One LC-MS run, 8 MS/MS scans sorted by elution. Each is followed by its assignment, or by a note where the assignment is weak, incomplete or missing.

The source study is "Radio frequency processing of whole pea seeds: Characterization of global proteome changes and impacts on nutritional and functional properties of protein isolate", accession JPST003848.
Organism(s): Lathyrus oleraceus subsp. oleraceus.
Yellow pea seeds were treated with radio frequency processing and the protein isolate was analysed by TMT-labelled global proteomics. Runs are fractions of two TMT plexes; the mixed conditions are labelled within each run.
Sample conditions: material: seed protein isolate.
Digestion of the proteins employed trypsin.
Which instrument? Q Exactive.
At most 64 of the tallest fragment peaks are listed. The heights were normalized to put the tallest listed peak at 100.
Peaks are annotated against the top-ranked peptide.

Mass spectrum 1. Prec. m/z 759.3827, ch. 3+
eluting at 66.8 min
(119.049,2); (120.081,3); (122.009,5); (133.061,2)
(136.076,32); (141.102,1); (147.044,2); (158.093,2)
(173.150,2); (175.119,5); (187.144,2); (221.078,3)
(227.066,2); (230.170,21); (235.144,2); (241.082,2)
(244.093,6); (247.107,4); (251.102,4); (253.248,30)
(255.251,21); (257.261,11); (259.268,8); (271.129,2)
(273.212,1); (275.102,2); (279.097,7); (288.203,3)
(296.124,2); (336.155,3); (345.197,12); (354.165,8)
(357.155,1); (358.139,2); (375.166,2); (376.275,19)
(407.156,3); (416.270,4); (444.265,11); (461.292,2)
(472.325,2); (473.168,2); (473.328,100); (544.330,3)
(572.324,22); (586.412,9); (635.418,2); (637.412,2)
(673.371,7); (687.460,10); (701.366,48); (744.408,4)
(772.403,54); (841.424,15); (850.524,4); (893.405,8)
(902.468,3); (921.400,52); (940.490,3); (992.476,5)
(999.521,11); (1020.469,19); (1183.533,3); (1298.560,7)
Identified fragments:
mz,ion
376.28,y1 +K[+229.1629]
473.33,y2 +P
586.41,y3 +L
687.46,y4 +T
850.52,y5 +Y
345.20,b1 +[+229.1629]-D
444.27,b2 +V
572.32,b3 +Q
701.37,b4 +E
772.40,b5 +A
921.40,b6 +C[+45.9877]
1020.47,b7 +V
1183.53,b8 +Y
1298.56,b9 +D
416.27,a2
544.33,a3
673.37,a4
744.41,a5
893.41,a6
992.48,a7
244.09,internal-DQ
251.10,internal-YD-CO
279.10,internal-YD
407.16,internal-YDQ
136.08,imm Y
230.17,tag ion
Call: [+229.1629]-DVQEAC[+45.9877]VYDQYTLPK[+229.1629] (90%)

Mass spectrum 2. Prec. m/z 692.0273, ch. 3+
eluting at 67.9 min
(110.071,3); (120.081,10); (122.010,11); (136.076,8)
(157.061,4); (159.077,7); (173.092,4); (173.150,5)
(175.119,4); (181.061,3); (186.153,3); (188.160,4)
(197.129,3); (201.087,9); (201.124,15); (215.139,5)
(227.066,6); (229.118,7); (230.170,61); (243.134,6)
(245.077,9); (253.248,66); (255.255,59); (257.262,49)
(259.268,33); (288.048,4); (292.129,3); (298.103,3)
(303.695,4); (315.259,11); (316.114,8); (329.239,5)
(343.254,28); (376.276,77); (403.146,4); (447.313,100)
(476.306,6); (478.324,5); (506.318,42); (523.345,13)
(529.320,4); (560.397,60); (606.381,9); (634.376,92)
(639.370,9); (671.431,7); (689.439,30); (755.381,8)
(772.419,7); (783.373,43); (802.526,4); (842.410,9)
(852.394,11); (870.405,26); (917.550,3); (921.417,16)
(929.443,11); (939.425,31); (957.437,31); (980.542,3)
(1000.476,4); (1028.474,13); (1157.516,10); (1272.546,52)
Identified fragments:
mz,ion
376.28,y1 +K[+229.1629]
447.31,y2 +A
560.40,y3 +L
689.44,y4 +E
802.53,y5 +L
917.55,y6 +D
343.25,b1 +[+229.1629]-L
506.32,b2 +Y
634.38,b3 +Q
783.37,b4 +C[+45.9877]
870.41,b5 +S
957.44,b6 +S
1028.47,b7 +A
1157.52,b8 +E
1272.55,b9 +D
671.43,y4-H2O
852.39,b5-H2O
939.43,b6-H2O
315.26,a1
478.32,a2
606.38,a3
755.38,a4
842.41,a5
929.44,a6
1000.48,a7
159.08,internal-SA
173.09,internal-AE-CO
201.09,internal-AE
201.12,internal-DL-CO
215.14,internal-LE-CO
227.07,internal-ED-H2O
229.12,internal-DL
243.13,internal-LE
245.08,internal-ED
292.13,internal-YQ
298.10,internal-AED-H2O
316.11,internal-AED
403.15,internal-SAED
136.08,imm Y
230.17,tag ion
Call: [+229.1629]-LYQC[+45.9877]SSAEDLELAK[+229.1629] (90%)
Protein: (S)-hydroxynitrile lyase (KIW84_042723, A0A9D4XFZ5); Protein's organism: Pisum sativum

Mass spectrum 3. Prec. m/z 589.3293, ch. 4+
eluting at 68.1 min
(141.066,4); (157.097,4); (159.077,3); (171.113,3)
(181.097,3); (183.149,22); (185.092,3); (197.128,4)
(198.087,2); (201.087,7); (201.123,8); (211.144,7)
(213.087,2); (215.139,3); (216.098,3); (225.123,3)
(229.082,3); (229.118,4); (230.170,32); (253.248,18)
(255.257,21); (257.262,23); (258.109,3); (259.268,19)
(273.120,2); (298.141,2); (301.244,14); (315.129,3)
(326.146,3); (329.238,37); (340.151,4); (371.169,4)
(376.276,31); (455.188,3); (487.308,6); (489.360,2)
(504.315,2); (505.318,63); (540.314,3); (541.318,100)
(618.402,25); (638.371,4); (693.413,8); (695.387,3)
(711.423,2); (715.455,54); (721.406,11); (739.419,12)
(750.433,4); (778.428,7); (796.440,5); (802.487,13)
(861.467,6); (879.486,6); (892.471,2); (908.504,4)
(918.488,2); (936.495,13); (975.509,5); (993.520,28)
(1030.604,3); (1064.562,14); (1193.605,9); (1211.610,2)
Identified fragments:
mz,ion
376.28,y1 +K[+229.1629]
505.32,y2 +E
618.40,y3 +I
715.46,y4 +P
802.49,y5 +S
1030.60,y7 +DI
329.24,b1 +[+229.1629]-V
541.32,b3 +PD
638.37,b4 +P
739.42,b5 +T
796.44,b6 +G
1211.61,b11
487.31,y2-H2O
721.41,b5-H2O
778.43,b6-H2O
879.49,b7-H2O
936.50,b8-H2O
993.52,b9-H2O
1064.56,b10-H2O
1193.61,b11-H2O
301.24,a1
711.42,a5
141.07,internal-TG-H2O
157.10,internal-SP-CO
159.08,internal-TG
183.15,internal-PI-CO
185.09,internal-SP
198.09,internal-GTG-H2O
201.09,internal-AE
201.12,internal-IS
211.14,internal-PI
213.09,internal-PD
216.10,internal-GTG
229.12,internal-ID
258.11,internal-GAE
273.12,internal-GTGG
315.13,internal-GGAE
230.17,tag ion
Call: [+229.1629]-VPDPTGTGGAEIDISPIEK[+229.1629] (99%)
Chemical formula: C98[13C]8H174N22[15N]2O35; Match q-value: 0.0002; Protein: Low-temperature-induced 65 kDa protein (KIW84_012911, A0A9D5BIT4); Protein's organism: Pisum sativum

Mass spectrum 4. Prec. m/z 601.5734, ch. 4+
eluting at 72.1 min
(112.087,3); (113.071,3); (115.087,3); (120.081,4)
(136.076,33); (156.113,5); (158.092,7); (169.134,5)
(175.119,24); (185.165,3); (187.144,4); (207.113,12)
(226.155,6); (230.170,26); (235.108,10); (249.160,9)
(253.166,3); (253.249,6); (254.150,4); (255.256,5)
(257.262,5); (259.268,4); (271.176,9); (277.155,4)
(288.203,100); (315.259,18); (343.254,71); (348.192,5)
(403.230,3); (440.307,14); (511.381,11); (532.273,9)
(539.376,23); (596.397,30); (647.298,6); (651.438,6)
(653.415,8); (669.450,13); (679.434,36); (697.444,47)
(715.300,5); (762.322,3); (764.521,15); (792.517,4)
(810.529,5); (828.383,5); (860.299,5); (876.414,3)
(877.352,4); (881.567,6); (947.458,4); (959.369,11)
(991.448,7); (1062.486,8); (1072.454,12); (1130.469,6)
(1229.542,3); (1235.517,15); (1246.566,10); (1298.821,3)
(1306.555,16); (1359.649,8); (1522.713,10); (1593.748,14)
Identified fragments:
mz,ion
175.12,y1 +R
288.20,y2 +L
403.23,y3 +D
532.27,y4 +E
647.30,y5 +D
762.32,y6 +D
877.35,y7 +D
1246.57,y10 +VNR
1359.65,y11 +L
1522.71,y12 +Y
1593.75,y13 +A
343.25,b1 +[+229.1629]-L
440.31,b2 +P
539.38,b3 +V
596.40,b4 +G
697.44,b5 +T
810.53,b6 +I
881.57,b7 +A
158.09,y1-NH3
271.18,y2-NH3
1130.47,y9-NH3
1229.54,y10-NH3
679.43,b5-H2O
792.52,b6-H2O
315.26,a1
511.38,a3
669.45,a5
207.11,internal-AY-CO
235.11,internal-AY
249.16,internal-YL-CO
254.15,internal-PVG
277.16,internal-YL
348.19,internal-IAY
112.09,imm R-NH3
136.08,imm Y
230.17,tag ion
Call: [+229.1629]-LPVGTIAYLVNRDDDEDLR (99%)
Chemical formula: C102[13C]4H172N27[15N]O35; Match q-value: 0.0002; Protein: Cupin type-1 domain-containing protein (KIW84_056028, A0A9D4X1R0); Protein's organism: Pisum sativum

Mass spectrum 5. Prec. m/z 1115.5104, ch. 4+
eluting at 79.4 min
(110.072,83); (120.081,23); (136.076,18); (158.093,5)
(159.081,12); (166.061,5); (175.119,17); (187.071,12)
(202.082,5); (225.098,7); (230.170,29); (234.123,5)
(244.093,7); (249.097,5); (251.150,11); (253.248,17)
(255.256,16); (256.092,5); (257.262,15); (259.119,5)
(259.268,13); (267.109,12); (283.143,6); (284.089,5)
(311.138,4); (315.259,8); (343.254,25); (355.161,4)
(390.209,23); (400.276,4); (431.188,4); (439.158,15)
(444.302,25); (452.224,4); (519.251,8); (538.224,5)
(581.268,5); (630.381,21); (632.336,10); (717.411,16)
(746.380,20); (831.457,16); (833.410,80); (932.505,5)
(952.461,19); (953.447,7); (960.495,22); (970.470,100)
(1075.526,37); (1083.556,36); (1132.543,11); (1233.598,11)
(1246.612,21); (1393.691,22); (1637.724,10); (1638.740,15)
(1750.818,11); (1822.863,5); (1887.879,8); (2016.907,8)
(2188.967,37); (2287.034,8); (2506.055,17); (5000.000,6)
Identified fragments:
mz,ion
175.12,y1 +R
390.21,y3 +SQ
519.25,y4 +E
632.34,y5 +L
746.38,y6 +N
833.41,y7 +S
970.47,y8 +H
1083.56,y9 +I
1246.61,y10 +Y
1393.69,y11 +F
1822.86,y16
343.25,b1 +[+229.1629]-L
444.30,b2 +T
630.38,b3 +W
717.41,b4 +S
831.46,b5 +N
960.50,b6 +E
1075.53,b7 +D
1132.54,b8 +G
1233.60,b9 +T
1637.72,b13
1750.82,b14 +I
1887.88,b15 +H
2016.91,b16 +E
2188.97,b18 +GD
158.09,y1-NH3
952.46,y8-H2O
953.45,y8-NH3
2506.06,b21-H2O
315.26,a1
932.51,a6
187.07,internal-EG
202.08,internal-SN
225.10,internal-HS
244.09,internal-NE
249.10,internal-HE-H2O
251.15,internal-IH
267.11,internal-HE
283.14,internal-FY-CO
311.14,internal-FY
439.16,internal-HEGD
452.22,internal-IHSN
110.07,imm H
120.08,imm F
136.08,imm Y
230.17,tag ion
1638.74,b13 iso1
Call: [+229.1629]-LTWSNEDGTGTMDIHEGDVC[+45.9877]SLGEGSVFYIHSNLESQR (90%)
Protein: Cupin type-1 domain-containing protein (KIW84_024656, A0A9D5BCZ9); Protein's organism: Pisum sativum

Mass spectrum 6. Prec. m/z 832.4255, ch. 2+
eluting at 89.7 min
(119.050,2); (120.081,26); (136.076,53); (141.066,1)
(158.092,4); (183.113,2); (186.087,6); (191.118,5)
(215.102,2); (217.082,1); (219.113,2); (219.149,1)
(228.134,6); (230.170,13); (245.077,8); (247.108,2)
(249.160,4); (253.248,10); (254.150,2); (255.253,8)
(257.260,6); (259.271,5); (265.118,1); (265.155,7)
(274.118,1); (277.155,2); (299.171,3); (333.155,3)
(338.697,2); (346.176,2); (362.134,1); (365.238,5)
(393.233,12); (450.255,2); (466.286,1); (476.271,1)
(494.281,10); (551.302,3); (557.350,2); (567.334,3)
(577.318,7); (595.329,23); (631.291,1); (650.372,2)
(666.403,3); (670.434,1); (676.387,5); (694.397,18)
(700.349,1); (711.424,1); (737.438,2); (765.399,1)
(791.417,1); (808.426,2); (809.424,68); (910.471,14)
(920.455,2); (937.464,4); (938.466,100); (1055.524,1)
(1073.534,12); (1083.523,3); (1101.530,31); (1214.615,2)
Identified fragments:
mz,ion
265.16,y2 +FV
393.23,b1 +[+229.1629]-Y
494.28,b2 +T
595.33,b3 +T
694.40,b4 +V
809.42,b5 +D
938.47,b6 +E
1101.53,b7 +Y
1214.62,b8 +L
476.27,b2-H2O
577.32,b3-H2O
676.39,b4-H2O
791.42,b5-H2O
920.46,b6-H2O
1083.52,b7-H2O
365.24,a1
466.29,a2
567.33,a3
666.40,a4
910.47,a6
1073.53,a7
158.09,internal-NA-CO
186.09,internal-NA
191.12,internal-AF-CO
215.10,internal-VD
217.08,internal-DE-CO
219.11,internal-AF
228.13,internal-LN
245.08,internal-DE
249.16,internal-YL-CO
277.16,internal-YL
299.17,internal-LNA
333.16,internal-NAF
120.08,imm F
136.08,imm Y
230.17,tag ion
Call: [+229.1629]-YTTVDEYLNAFV (99%)
Chemical formula: C75[13C]4H115N14[15N]O24; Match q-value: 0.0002; Protein: Phenylcoumaran benzylic ether reductase Betv6 (KIW84_024590, A0A9D5BCX8); Protein's organism: Pisum sativum

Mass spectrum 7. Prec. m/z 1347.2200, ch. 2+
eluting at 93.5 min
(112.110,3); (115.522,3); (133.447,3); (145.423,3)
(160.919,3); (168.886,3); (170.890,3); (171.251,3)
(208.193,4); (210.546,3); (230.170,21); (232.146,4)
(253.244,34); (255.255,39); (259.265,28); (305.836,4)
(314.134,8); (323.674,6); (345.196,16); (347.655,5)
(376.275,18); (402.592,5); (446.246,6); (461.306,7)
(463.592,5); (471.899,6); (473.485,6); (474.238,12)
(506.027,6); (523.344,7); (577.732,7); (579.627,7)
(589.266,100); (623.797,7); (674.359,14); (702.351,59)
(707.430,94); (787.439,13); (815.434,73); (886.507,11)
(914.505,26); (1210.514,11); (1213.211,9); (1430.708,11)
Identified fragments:
mz,ion
376.28,y1 +K[+229.1629]
523.34,y2 +F
707.43,y4 +PS
345.20,b1 +[+229.1629]-D
474.24,b2 +E
589.27,b3 +D
702.35,b4 +L
815.43,b5 +L
914.51,b6 +V
446.25,a2
674.36,a4
787.44,a5
886.51,a6
314.13,internal-PTD
230.17,tag ion
Call: [+229.1629]-DEDLLVLPTDAALFEDPSFK[+229.1629] (90%)
Chemical formula: C118[13C]8H195N23[15N]2O39; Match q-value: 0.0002

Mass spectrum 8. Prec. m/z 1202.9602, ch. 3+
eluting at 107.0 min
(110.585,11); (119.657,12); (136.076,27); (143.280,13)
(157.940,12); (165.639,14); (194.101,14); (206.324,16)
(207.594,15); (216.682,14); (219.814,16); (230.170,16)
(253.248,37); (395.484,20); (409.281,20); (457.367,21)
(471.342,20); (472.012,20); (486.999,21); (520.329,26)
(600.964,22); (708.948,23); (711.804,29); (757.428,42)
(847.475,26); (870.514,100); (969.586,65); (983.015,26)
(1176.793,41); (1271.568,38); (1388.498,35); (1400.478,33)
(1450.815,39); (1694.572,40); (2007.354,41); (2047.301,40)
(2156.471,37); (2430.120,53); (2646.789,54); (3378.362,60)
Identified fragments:
mz,ion
520.33,y3 +GSK[+229.1629]
757.43,b5
870.51,b6 +L
969.59,b7 +V
136.08,imm Y
230.17,tag ion
Call: [+229.1629]-ALIDDLVYAILPTDDELDEVSQDSNLGSK[+229.1629] (60%); or other (40%)